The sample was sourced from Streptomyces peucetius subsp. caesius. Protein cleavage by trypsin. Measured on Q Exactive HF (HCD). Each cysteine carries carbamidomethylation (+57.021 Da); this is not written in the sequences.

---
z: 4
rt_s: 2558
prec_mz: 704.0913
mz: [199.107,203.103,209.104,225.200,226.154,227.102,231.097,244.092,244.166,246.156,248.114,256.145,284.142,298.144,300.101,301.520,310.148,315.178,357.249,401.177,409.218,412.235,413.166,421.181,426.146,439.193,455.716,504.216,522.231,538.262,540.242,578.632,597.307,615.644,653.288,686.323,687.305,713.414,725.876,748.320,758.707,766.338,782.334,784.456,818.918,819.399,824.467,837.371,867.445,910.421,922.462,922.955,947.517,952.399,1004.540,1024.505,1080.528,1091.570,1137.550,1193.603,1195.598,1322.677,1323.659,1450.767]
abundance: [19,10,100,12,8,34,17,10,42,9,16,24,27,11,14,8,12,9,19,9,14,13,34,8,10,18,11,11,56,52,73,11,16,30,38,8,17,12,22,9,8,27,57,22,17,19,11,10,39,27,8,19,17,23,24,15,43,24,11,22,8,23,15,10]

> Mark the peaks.
209.104	b(2)
540.242	b(5)
782.334	y(6)
522.231	b(5)-H2O
538.262	y(4)
1080.528	y(9)
867.445	y(14)++
653.288	y(5)
413.166	internal-PEAD
227.102	internal-PE
910.421	y(7)
766.338	b(7)
952.399	b(9)
1322.677	y(11)
1193.603	y(10)
725.876	y(12)++
199.107	internal-TP
922.955	y(15)-NH3++
439.193	b(4)
231.097	internal-TE
818.918	y(13)++
597.307	y(10)++
1024.505	y(17)++
409.218	y(3)
412.235	internal-PWK
310.148	b(3)
455.716	y(7)++
578.632	y(14)+++
1137.550	y(19)++
837.371	b(8)
244.092	internal-DQ
203.103	internal-TE-CO
1450.767	y(12)
748.320	b(7)-H2O
246.156	y(2)
922.462	y(15)-H2O++
758.707	y(19)+++
421.181	b(4)-H2O

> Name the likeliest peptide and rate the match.
1) HATETPEADQPWKELGLKEDEYAR | near certain, 99%

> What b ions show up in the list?
b2, b3, b4, b5, b7, b8 and b9.

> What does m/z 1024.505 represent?
The ion at m/z 1024.505 is y(17)++, corresponding to the last 17 residues (ADQPWKELGLKEDEYAR), charge 2+.

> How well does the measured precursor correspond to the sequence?
Against the calculated m/z of 704.0899, the error is +2.0 ppm.

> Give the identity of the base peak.
At m/z 209.104: b(2), corresponding to the first 2 residues (HA), charge 1+.